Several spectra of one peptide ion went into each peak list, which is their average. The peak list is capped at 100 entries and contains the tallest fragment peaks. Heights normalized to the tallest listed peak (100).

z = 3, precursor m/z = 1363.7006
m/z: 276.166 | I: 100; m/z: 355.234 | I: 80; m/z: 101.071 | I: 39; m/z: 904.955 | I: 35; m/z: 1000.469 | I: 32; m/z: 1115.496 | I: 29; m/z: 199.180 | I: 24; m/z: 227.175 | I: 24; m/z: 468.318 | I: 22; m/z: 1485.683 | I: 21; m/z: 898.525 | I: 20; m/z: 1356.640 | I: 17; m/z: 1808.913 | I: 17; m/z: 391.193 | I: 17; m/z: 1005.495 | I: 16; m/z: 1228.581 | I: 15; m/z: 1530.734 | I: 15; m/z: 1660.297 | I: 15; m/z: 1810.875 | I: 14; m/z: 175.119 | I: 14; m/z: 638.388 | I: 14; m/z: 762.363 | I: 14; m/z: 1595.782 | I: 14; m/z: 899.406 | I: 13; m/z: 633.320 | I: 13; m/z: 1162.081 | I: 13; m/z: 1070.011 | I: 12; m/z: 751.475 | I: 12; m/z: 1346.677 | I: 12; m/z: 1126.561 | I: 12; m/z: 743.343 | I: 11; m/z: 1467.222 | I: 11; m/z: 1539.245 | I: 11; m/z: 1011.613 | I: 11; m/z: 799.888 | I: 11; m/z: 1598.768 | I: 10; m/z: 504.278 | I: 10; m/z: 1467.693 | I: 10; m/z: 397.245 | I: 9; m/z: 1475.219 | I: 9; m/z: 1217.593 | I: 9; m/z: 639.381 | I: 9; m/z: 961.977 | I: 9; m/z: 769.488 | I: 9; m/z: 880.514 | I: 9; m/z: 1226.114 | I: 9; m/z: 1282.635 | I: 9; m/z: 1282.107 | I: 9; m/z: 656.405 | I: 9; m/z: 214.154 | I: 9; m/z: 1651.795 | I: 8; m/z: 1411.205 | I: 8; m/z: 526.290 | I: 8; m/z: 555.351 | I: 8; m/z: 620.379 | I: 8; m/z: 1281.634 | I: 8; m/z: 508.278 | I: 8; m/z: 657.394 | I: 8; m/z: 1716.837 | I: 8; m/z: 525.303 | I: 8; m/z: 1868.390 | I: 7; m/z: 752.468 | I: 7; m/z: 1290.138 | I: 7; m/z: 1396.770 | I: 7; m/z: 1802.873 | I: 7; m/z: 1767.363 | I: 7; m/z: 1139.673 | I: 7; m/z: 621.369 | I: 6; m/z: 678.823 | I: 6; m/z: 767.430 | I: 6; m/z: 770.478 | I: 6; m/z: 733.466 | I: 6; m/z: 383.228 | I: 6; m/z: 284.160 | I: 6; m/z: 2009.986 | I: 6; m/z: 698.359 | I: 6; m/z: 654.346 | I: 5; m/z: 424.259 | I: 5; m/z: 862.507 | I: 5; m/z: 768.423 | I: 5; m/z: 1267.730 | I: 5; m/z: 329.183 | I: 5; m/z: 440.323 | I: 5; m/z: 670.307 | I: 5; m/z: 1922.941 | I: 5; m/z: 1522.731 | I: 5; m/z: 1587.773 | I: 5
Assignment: LLQLSTLELQQ(+0.98)ELQQALESNPLLEQIDTHEEIDTR
How sure: 50%
Next best: LLQLSTLELQ(+0.98)QELQQALESNPLLEQIDTHEEIDTR, probability 35%; LLQLSTLELQQELQ(+0.98)QALESNPLLEQIDTHEEIDTR, probability 10%
Organism: Escherichia coli
Labelled peaks, taking the likeliest candidate:
276.166,y2+
355.234,b3+
101.071,Q immonium
904.955,y15++
1000.469,y8+
1115.496,y9+
199.180,a2+
227.175,b2+
468.318,b4+
1485.683,y12+
898.525,b8+
1356.640,y11+
1808.913,y15+
391.193,y3+
1005.495,y17++
1228.581,y10+
1530.734,y26-H2O++
175.119,y1+
638.388,b6-H2O+
762.363,y6+
633.320,y5+
1162.081,y20++
1070.011,y18++
751.475,b7-H2O+
1346.677,y23++
1126.561,y19++
743.343,y12++
1011.613,b9+
799.888,y13++
1598.768,y13+
504.278,y4+
1217.593,y21-NH3++
639.381,b6-H2O+ isotope
961.977,y16++
769.488,b7+
880.514,b8-H2O+
1226.114,y21++
656.405,b6+
1651.795,y28-H2O++
1411.205,y24++
555.351,b5+
1281.634,y22-NH3++
752.468,b7-H2O+ isotope
1290.138,y22++
1802.873,y31-NH3++
1139.673,b10+
678.823,y11++
2009.986,y17+
329.183,internal QLS
440.323,a4+
670.307,y11-NH3++
1922.941,y16+
1587.773,y27-NH3++

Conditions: Material from Escherichia coli was analysed. The fragmentation method was HCD.